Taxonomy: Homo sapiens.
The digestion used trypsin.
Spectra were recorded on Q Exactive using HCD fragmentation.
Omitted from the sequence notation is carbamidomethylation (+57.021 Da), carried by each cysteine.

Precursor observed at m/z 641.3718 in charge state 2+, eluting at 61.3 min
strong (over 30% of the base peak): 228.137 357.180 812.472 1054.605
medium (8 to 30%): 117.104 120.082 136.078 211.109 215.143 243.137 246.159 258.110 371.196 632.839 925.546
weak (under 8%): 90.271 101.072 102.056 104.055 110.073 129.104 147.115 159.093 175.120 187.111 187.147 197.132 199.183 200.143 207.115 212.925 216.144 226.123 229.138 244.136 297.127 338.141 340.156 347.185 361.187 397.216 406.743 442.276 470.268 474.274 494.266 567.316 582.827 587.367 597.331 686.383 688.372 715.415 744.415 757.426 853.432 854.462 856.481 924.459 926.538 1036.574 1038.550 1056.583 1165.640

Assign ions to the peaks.
175.120,y1 +R
246.159,y2 +A
361.187,y3 +D
474.274,y4 +L
587.367,y5 +L
715.415,y6 +Q
812.472,y7 +P
406.743,y7++
925.546,y8 +L
1054.605,y9 +E
228.137,b2 +VQ
357.180,b3 +E
470.268,b4 +L
567.316,b5 +P
1036.574,b9
1165.640,y10-NH3
582.827,y10-H2O++
211.109,b2-NH3
340.156,b3-NH3
200.143,a2
215.143,internal EL-CO
226.123,internal PQ
243.137,internal EL
258.110,internal QE
371.196,internal QEL
101.072,immonium Q
102.056,immonium E
216.144,internal EL-CO iso1

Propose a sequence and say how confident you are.
VQELPQLLDAR
How sure: very high

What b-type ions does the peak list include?
b2, b3, b4, b5 and b9.

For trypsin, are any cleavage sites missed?
None were missed.

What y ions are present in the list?
y1, y2, y3, y4, y5, y6, y7, y8 and y9.

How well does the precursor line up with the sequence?
Calculated m/z: 641.3617; error: +15.7 ppm.